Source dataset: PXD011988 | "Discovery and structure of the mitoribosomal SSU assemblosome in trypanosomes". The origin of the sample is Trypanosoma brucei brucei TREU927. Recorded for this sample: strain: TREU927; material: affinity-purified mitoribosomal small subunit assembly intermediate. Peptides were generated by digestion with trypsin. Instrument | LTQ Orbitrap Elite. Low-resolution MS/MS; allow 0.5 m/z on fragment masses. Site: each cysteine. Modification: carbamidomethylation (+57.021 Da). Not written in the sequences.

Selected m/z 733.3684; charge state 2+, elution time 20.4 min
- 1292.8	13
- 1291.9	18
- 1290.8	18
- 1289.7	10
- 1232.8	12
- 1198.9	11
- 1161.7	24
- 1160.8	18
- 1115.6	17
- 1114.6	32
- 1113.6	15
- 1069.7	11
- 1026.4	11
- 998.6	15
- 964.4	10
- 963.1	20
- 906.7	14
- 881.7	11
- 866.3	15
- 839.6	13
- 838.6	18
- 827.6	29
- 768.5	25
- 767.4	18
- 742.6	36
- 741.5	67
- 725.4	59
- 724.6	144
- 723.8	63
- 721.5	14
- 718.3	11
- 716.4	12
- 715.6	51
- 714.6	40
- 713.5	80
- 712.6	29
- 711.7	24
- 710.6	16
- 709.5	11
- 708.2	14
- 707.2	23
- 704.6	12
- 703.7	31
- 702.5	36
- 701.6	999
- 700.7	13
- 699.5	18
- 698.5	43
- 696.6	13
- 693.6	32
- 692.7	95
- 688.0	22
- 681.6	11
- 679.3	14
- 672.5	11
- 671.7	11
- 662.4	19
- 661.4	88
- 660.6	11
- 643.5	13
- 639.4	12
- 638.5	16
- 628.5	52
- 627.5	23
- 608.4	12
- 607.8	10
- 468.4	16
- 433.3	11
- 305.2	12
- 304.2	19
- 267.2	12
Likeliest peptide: RPVFQIPCSM[Oxidation]SK, confident
Molecular formula: C63H104N18O18S2
Error: +0.3 ppm
Backbone bonds with an ion: 1 of 11
Source protein: Large ribosomal subunit protein uL23m (Tb11.03.0260, Q387G3)
Precursor neutral mass: 1464.722 Da
Order not shown by the fragments: R1-I6, P7-K12
Fragment assignments: [(713.5, "a6"), (724.6, "precursor-H2O(2+)"), (741.5, "b6"), (742.6, "b6 M+1")]